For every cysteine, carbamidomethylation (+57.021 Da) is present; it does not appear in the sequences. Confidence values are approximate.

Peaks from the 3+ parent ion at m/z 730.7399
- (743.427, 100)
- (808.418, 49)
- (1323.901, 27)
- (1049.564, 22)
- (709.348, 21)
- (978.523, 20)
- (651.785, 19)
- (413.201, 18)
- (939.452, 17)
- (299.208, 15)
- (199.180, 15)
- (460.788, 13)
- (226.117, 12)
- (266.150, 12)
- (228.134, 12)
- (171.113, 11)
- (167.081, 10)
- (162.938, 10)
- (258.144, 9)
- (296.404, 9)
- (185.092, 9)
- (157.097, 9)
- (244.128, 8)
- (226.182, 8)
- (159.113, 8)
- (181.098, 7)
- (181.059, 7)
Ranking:
#1 LIETDHVVAAVGLEPSVELAK: 90%
Error: +1.6 ppm | Matched intensity: 62% | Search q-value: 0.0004 | Observed mass: 2189.198 Da
Fragment assignments:
m/z 157.10: int VG
m/z 167.08: int PS-18
m/z 171.11: int VA
m/z 185.09: int PS
m/z 199.18: a2
m/z 228.13: int AVG
m/z 413.20: int EPSV
m/z 709.35: b6
m/z 743.43: y7
m/z 808.42: b7
m/z 978.52: b9
m/z 1049.56: b10

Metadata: Conditions of this sample: organism: Carassius carassius. Protease for the digest: trypsin. Instrument = Q Exactive.